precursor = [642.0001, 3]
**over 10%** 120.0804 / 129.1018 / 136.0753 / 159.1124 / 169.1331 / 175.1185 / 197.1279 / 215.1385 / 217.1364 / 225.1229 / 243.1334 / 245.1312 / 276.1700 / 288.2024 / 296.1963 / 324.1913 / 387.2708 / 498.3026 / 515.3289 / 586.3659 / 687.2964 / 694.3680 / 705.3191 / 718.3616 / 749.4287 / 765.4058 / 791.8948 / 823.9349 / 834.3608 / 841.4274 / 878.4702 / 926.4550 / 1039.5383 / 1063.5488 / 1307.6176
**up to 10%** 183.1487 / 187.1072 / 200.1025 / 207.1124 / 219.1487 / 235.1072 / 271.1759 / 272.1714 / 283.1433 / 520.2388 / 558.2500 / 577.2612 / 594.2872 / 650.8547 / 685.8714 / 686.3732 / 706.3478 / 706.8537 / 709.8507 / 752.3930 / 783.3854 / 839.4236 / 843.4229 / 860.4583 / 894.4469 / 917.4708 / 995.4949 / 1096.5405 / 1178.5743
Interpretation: ELVFKEDGQEYAQVIR (prob. 0.99)
PTMs: none
Chemical formula: C86H134N22O28
Calculated monoisotopic mass: 1922.9738 Da
Bonds covered: 13 of 15
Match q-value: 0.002
Matched peaks:
- y1, 175.12
- y2, 288.20
- y3, 387.27
- y4, 515.33
- y5, 586.37
- y6, 749.43
- y7, 878.47
- y9, 1063.55
- y10, 1178.57
- y11, 1307.62
- y12++, 718.36
- y13++, 791.89
- y14++, 841.43
- b2, 243.13
- y2-NH3, 271.18
- y4-NH3, 498.30
- y7-H2O, 860.46
- y12-NH3++, 709.85
- y13-NH3++, 783.39
- b2-H2O, 225.12
- b3-H2O, 324.19
- b7-H2O, 843.42
- a2, 215.14
- int AQ, 200.10
- int YA-CO, 207.11
- int YA, 235.11
- int FK, 276.17
- int FKED, 520.24
- Imm-F, 120.08
- Imm-Y, 136.08

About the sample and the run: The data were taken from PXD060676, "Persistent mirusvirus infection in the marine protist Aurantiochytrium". The sample: organism: Aurantiochytrium limacinum; strain: ATCC MYA-1381. Digest: trypsin. Note that the data were acquired on Orbitrap Fusion Lumos with HCD fragmentation.